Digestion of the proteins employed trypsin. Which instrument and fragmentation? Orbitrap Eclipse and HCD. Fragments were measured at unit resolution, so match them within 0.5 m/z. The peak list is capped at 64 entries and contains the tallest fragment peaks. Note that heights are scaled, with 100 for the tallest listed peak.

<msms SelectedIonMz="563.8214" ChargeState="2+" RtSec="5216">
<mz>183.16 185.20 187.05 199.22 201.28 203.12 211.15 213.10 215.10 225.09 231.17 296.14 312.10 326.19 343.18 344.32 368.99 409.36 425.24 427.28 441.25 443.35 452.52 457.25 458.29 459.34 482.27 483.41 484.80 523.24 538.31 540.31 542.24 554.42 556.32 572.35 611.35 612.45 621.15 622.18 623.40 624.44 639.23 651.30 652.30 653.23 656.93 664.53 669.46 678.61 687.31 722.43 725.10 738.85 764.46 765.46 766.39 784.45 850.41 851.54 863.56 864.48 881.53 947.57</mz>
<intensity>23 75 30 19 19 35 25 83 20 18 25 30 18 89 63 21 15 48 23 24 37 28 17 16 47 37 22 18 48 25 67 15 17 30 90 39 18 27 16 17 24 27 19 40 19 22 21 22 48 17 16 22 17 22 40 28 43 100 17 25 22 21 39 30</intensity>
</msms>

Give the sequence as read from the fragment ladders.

In neutral form, the 2+ precursor at m/z 563.8214 has a mass of 1125.628 Da.

b ladder as read from the N-terminus, with a proton (1.007) as the base:
b2 213.10: +212.09 = a gap that may be D + P, or L/I + V (this step gives no order)
b3 326.19: +113.09 = L/I
b4 427.28: +101.09 = T
b5 556.32: +129.04 = E
b6 669.46: +113.14 = L/I
b7 784.45: +114.99 = D
b8 881.53: +97.08 = P
Step from the final b ion to the whole peptide (MH+ - H2O): 227.09 = a gap that may be A + R, or K/Q + V, or L/I + N (this step gives no order)

The steps fix (212.09 Da)LTELDP(227.09 Da), where a mass stands for residues that they leave open. L is written for L/I.

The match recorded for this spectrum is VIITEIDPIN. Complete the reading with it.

VI accounts for the 212.09 gap (calc. 212.152).
IN accounts for the 227.09 gap (calc. 227.127).
Its calculated mass is 1125.628 Da, and the precursor gives 1125.628.

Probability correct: 99%
Fragment annotation: 343.18 [y(3)]; 458.29 [y(4)]; 213.10 [b(2)]; 326.19 [b(3)]; 427.28 [b(4)]; 556.32 [b(5)]; 669.46 [b(6)]; 784.45 [b(7)]; 881.53 [b(8)]; 409.36 [b(4)-H2O]; 538.31 [b(5)-H2O]; 766.39 [b(7)-H2O]; 863.56 [b(8)-H2O]; 185.20 [a(2)]